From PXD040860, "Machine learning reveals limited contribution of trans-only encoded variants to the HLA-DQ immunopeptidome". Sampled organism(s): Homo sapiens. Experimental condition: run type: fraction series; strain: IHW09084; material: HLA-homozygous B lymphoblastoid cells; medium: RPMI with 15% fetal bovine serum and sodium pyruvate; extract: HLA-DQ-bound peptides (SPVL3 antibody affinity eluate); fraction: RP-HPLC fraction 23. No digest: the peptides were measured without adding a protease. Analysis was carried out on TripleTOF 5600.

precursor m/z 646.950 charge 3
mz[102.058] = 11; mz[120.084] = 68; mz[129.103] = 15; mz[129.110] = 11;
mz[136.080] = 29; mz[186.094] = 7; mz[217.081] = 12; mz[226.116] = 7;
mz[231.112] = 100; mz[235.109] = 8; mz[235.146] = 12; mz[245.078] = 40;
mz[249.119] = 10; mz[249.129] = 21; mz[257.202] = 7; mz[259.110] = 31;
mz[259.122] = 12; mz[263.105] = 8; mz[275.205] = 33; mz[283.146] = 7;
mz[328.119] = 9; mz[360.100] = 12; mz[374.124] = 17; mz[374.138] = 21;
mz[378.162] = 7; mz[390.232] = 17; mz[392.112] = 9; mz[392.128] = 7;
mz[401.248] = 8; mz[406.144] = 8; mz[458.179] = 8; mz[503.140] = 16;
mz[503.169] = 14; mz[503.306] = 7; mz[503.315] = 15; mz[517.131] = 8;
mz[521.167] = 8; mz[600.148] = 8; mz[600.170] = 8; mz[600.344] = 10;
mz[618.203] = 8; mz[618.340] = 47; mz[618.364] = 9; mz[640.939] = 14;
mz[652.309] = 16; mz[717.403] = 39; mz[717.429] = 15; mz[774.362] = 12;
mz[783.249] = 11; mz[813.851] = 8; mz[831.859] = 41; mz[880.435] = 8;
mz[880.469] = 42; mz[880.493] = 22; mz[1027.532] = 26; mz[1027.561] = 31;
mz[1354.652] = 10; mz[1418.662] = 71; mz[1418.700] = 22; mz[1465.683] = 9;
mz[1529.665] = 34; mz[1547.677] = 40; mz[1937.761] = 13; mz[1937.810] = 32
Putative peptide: EFDEDEM[Oxidation]FYVDLDKK
Assignment confidence: very strong, 99%
PTMs: oxidation on M7 | Explained intensity: 36% | Bond coverage: 10 of 14 | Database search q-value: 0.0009 | Protein: HLA class II histocompatibility antigen, DP alpha 1 chain (HLA-DPA1, P20036) | Precursor neutral mass: 1937.828 Da | Stretches of unproven order: E1-F2, E4-D5, E6-M7
Annotated peaks:
275.205	y(2) +KK
390.232	y(3) +D
503.315	y(4) +L
618.340	y(5) +D
717.403	y(6) +V
880.469	y(7) +Y
1027.532	y(8) +F
652.309	y(10)++ +EM[Oxidation]
1547.677	y(12) +ED
831.859	y(13)++ +D
1529.665	y(12)-H2O
259.110	b(2)-H2O
503.169	b(4)-H2O
618.203	b(5)-H2O
249.119	a(2)
640.939	parent-H2O+++
360.100	DED internal
378.162	YVD internal